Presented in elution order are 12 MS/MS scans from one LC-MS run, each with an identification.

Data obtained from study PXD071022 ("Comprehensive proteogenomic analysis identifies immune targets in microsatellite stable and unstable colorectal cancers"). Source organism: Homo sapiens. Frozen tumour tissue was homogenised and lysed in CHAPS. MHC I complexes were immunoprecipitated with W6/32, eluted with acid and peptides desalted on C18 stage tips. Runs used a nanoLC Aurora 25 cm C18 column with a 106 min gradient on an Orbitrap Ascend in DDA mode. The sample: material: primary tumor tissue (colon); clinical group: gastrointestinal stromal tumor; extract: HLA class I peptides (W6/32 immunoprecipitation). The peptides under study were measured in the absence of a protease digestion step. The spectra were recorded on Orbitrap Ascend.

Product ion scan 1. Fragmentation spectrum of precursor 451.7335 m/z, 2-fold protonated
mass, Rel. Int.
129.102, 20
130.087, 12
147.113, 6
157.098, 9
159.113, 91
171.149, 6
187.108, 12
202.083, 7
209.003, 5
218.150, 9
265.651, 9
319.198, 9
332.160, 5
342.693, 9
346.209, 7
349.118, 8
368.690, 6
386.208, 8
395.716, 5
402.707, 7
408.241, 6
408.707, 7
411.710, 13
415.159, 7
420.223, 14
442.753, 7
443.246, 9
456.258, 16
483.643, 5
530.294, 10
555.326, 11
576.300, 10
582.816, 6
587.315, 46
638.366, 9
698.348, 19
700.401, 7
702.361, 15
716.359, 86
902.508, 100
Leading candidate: SVEGPSQAK (prob. 99%)
Intensity explained: 50%; From protein: Filamin-A (FLNA, P21333)
Fragment matches: 147.11 (y1) | 218.15 (y2) | 346.21 (y3) | 530.29 (y5) | 265.65 (y5^2) | 587.32 (y6) | 716.36 (y7) | 187.11 (b2) | 129.10 (y1-18) | 130.09 (y1-17) | 698.35 (y7-18) | 159.11 (a2)
Probably mixed in: SNM[+15.9949]VHTAK (2+), giving 202.08 (b2) | 319.20 (y3) | 349.12 (b3) | 456.26 (y4) | 555.33 (y5) | 702.36 (y6)

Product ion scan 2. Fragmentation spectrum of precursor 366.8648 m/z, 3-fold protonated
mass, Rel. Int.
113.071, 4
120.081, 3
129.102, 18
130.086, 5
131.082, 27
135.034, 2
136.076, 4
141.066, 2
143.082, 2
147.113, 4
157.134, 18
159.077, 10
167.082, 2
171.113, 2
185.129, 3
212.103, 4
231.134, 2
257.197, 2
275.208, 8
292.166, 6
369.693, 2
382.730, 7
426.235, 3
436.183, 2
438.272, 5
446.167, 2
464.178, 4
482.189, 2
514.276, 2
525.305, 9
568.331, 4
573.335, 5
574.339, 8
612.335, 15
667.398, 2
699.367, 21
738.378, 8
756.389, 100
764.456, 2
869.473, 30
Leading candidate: ASALGSSSYKK (prob. 99%)
Intensity explained: 85%; From protein: Probable RNA-binding protein 19 (RBM19, Q9Y4C8)
Fragment matches: 147.11 (y1) | 275.21 (y2) | 438.27 (y3) | 525.31 (y4) | 612.34 (y5) | 699.37 (y6) | 756.39 (y7) | 869.47 (y8) | 514.28 (y10^2) | 159.08 (b2) | 129.10 (y1-18) | 130.09 (y1-17) | 257.20 (y2-18) | 738.38 (y7-18) | 369.69 (y7-18^2) | 426.24 (y8-18^2) | 141.07 (b2-18) | 212.10 (b3-18) | 131.08 (a2) | 157.13 (internal AL-28) | 171.11 (internal LG) | 185.13 (internal AL) | 292.17 (internal YK) | 136.08 (imm Y)

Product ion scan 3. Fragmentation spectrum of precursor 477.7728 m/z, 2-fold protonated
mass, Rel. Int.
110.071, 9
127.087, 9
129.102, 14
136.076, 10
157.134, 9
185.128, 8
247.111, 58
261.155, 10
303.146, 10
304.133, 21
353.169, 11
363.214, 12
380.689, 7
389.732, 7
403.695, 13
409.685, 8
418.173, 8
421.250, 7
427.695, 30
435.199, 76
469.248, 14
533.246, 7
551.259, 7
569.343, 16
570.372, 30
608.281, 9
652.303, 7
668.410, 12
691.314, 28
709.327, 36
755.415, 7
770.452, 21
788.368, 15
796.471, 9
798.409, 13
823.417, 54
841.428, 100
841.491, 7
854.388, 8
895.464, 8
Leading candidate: SAQVHIATK (prob. 90%)
Intensity explained: 9%; From protein: A-kinase anchor protein 11 (AKAP11, Q9UKA4)
Fragment matches: 569.34 (y5) | 668.41 (y6) | 796.47 (y7) | 129.10 (y1-18) | 389.73 (y7-18^2) | 110.07 (imm H)
Probably mixed in: TPQHSTGPM (2+), giving 247.11 (y2) | 304.13 (y3) | 551.26 (b5) | 652.30 (b6) | 709.33 (b7) | 854.39 (y8)

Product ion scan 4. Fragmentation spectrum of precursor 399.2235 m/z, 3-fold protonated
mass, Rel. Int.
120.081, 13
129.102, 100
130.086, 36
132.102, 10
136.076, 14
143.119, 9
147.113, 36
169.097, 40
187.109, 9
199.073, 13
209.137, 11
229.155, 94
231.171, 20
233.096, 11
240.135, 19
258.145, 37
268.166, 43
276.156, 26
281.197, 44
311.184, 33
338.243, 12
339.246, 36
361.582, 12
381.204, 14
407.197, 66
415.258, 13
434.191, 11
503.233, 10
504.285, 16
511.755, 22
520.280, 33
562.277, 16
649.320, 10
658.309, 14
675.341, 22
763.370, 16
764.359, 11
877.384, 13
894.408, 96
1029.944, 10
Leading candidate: RPGPIGNERSL (prob. 90%)
Intensity explained: 12%; From protein: Protein PRRC2B (PRRC2B, Q5JSZ5)
Fragment matches: 132.10 (y1) | 504.29 (y4) | 675.34 (y6) | 520.28 (y10^2) | 311.18 (b3) | 658.31 (y6-17)
Probably mixed in: ATKMNELMEK (3+), giving 147.11 (y1) | 276.16 (y2) | 407.20 (y3) | 649.32 (y5) | 763.37 (y6) | 894.41 (y7)

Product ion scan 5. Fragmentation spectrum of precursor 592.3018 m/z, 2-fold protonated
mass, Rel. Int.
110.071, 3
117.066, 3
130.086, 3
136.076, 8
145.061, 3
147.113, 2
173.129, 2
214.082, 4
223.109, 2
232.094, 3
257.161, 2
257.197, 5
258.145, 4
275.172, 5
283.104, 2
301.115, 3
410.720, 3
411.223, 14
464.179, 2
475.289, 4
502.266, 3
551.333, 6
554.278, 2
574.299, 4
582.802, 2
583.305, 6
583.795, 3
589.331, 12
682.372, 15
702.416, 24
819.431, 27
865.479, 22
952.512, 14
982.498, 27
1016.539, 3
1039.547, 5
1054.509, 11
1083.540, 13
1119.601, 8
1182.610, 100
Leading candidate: SGSSYLNTVQK (prob. 99%)
Intensity explained: 33%; From protein: Kelch-like protein 28 (KLHL28, Q9NXS3)
Fragment matches: 147.11 (y1) | 275.17 (y2) | 475.29 (y4) | 589.33 (y5) | 702.42 (y6) | 865.48 (y7) | 952.51 (y8) | 1039.55 (y9) | 145.06 (b2) | 232.09 (b3) | 130.09 (y1-17) | 257.16 (y2-18) | 258.15 (y2-17) | 214.08 (b3-18) | 301.12 (b4-18) | 464.18 (b5-18) | 117.07 (a2) | 583.80 (precursor-17^2) | 136.08 (imm Y)

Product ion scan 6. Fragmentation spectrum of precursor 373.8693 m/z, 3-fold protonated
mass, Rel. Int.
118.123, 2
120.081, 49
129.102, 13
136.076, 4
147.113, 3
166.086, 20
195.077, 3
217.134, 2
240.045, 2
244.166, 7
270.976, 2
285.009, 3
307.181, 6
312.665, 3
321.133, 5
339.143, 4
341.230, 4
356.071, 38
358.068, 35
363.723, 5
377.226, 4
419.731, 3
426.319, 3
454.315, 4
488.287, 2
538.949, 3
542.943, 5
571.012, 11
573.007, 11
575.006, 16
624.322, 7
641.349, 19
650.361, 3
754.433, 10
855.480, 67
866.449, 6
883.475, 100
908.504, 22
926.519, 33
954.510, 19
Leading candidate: RQAREIEAF (prob. 99%)
Intensity explained: 59%; From protein: Serine/threonine-protein kinase TAO1 (TAOK1, Q7L7X3)
Fragment matches: 166.09 (y1) | 641.35 (b5) | 754.43 (b6) | 883.48 (b7) | 954.51 (b8) | 624.32 (b5-17) | 312.67 (b5-17^2) | 866.45 (b7-17) | 855.48 (a7) | 926.52 (a8) | 120.08 (imm F)

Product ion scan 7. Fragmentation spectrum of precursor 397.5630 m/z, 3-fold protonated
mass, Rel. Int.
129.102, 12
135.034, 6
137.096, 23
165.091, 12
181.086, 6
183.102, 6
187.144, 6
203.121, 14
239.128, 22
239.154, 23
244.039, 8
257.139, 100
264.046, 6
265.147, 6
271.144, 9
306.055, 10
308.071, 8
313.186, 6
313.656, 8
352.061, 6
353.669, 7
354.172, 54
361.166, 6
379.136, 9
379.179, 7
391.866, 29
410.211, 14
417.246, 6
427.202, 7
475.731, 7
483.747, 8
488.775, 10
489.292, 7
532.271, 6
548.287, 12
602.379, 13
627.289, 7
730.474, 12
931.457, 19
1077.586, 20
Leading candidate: LTMDKLWRK (prob. 90%)
Intensity explained: 14%; From protein: SUMO-activating enzyme subunit 2 (UBA2, Q9UBT2)
Fragment matches: 489.29 (y3) | 602.38 (y4) | 730.47 (y5) | 488.78 (y7^2) | 1077.59 (y8) | 129.10 (y1-18) | 187.14 (a2)

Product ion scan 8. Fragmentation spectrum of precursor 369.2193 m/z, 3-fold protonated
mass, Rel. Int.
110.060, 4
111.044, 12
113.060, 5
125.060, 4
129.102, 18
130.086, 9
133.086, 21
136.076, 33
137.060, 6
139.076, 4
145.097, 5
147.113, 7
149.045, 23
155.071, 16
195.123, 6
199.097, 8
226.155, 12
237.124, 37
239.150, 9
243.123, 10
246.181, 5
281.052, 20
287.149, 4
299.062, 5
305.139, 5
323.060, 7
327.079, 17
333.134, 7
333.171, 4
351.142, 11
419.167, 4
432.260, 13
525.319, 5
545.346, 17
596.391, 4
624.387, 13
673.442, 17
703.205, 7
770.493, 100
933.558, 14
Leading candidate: ATYPKIWVK (prob. 99%)
Intensity explained: 51%; From protein: Complement factor B (CFB, P00751)
Fragment matches: 147.11 (y1) | 246.18 (y2) | 432.26 (y3) | 545.35 (y4) | 673.44 (y5) | 770.49 (y6) | 933.56 (y7) | 129.10 (y1-18) | 130.09 (y1-17) | 145.10 (a2) | 226.16 (internal PK) | 525.32 (internal PKIW) | 624.39 (internal PKIWV) | 136.08 (imm Y)

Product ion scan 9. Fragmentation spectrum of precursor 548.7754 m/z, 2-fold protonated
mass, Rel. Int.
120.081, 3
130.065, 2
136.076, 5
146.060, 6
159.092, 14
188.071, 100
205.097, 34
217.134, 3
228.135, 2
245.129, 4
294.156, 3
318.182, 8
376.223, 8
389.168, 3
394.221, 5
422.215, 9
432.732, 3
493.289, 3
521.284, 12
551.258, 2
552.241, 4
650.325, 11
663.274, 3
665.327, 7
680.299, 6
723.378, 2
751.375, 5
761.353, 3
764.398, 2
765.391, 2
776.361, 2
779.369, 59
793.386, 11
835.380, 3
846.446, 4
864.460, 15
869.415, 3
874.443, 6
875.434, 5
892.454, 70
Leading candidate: VQGHVEELW (prob. 99%)
Intensity explained: 59%; From protein: Echinoderm microtubule-associated protein-like 2 (EML2, O95834)
Fragment matches: 205.10 (y1) | 318.18 (y2) | 869.42 (y7) | 228.14 (b2) | 422.22 (b4) | 521.28 (b5) | 650.33 (b6) | 779.37 (b7) | 892.45 (b8) | 761.35 (b7-18) | 874.44 (b8-18) | 875.43 (b8-17) | 394.22 (a4) | 493.29 (a5) | 751.38 (a7) | 864.46 (a8) | 294.16 (internal GHV) | 159.09 (imm W)

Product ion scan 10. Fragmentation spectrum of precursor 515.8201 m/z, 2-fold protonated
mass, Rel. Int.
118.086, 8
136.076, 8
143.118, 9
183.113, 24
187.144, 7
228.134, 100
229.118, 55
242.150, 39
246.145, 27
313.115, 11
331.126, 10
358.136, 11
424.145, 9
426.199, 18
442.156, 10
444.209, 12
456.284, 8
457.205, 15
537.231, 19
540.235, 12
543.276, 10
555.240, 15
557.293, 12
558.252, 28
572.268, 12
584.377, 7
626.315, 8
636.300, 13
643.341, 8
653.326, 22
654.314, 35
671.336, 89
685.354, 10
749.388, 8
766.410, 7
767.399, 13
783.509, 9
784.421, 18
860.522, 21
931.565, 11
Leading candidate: VAYLKPVQL (prob. 90%)
Intensity explained: 13%; From protein: Leiomodin-3 (LMOD3, Q0VAK6)
Fragment matches: 456.28 (y4) | 584.38 (y5) | 860.52 (y7) | 931.57 (y8) | 242.15 (y2-18) | 143.12 (a2) | 136.08 (imm Y)

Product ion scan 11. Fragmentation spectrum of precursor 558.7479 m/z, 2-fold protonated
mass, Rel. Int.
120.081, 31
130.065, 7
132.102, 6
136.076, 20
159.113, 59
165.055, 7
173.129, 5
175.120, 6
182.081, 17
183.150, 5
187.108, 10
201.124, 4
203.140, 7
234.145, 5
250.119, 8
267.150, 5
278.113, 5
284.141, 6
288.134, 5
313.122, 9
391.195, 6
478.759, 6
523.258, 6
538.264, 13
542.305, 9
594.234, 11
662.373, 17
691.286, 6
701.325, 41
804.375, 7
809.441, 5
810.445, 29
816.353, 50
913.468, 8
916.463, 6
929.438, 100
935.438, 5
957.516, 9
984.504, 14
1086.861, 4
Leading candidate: NYGMQPLMY (prob. 99%)
Intensity explained: 15%; From protein: Cytosolic carboxypeptidase 1 (AGTPBP1, Q9UPW5)
Fragment matches: 182.08 (y1) | 313.12 (y2) | 523.26 (y4) | 278.11 (b2) | 594.23 (b5) | 691.29 (b6) | 804.38 (b7) | 250.12 (a2) | 136.08 (imm Y)
Probably mixed in: SVLDYFSER (2+), giving 175.12 (y1) | 187.11 (b2) | 391.20 (y3) | 538.26 (y4) | 701.33 (y5) | 816.35 (y6) | 929.44 (y7)

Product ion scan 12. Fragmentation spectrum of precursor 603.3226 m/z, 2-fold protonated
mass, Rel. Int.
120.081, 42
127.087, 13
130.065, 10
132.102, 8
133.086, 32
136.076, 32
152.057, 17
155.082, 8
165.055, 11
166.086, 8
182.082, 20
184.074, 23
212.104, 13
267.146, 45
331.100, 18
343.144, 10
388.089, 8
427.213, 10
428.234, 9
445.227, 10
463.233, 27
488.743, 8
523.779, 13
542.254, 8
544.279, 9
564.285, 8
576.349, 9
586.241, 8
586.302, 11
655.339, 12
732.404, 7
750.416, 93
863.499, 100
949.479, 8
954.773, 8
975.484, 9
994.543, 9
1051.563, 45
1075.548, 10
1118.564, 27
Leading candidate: GPGMIFSREVL (prob. 99%)
Intensity explained: 46%; From protein: Chondroitin sulfate synthase 3 (CHSY3, Q70JA7)
Fragment matches: 132.10 (y1) | 750.42 (y6) | 863.50 (y7) | 994.54 (y8) | 1051.56 (y9) | 155.08 (b2) | 212.10 (b3) | 343.14 (b4) | 975.48 (b9) | 732.40 (y6-18) | 127.09 (a2) | 120.08 (imm F)